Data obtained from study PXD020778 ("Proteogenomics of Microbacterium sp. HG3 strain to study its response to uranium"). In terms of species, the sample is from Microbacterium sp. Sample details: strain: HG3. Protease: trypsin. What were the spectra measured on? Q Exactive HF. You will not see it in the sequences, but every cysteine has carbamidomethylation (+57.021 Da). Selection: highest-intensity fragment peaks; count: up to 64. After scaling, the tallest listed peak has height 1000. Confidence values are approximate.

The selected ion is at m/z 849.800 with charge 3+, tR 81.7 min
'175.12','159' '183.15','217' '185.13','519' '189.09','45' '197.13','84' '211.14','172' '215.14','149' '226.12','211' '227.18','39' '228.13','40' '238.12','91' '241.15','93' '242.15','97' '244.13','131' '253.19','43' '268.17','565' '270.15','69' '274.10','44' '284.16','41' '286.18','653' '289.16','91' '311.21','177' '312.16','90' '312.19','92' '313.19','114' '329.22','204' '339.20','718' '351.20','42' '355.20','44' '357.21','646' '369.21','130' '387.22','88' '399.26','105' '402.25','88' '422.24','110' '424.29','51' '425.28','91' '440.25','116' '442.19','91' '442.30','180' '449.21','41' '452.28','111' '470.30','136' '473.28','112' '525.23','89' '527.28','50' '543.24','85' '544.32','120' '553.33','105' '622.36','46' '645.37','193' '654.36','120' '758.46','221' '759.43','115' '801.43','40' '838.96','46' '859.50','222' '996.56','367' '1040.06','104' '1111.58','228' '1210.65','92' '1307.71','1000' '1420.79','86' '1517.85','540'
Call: LATAITSVDGTPLPVDHTLTAALNR (99%)
Chemical formula: C111H187N31O37
Order taken from the database: L1-A2, T6-T11
Ions assigned: 175.12 -> y1, 183.15 -> int. PL-CO, 185.13 -> b2, 189.09 -> int. TS, 197.13 -> int. PV, 211.14 -> int. PL, 215.14 -> int. IT, 226.12 -> int. ATA-H2O, 228.13 -> int. LN, 244.13 -> int. ATA, 268.17 -> b3-H2O, 274.10 -> int. DGT, 286.18 -> b3, 289.16 -> y2, 312.16 -> int. PVD, 312.19 -> int. TPL, 329.22 -> a4, 339.20 -> b4-H2O, 357.21 -> b4, 369.21 -> int. GTPL, 387.22 -> int. TAIT, 402.25 -> y3, 442.30 -> a5, 449.21 -> int. PVDH, 452.28 -> b5-H2O, 470.30 -> b5, 473.28 -> y4, 544.32 -> y5, 553.33 -> b6-H2O, 645.37 -> y6, 654.36 -> y12(2+), 758.46 -> y7, 759.43 -> y14(2+), 801.43 -> y15-NH3(2+), 859.50 -> y8, 996.56 -> y9, 1111.58 -> y10, 1210.65 -> y11, 1307.71 -> y12, 1420.79 -> y13, 1517.85 -> y14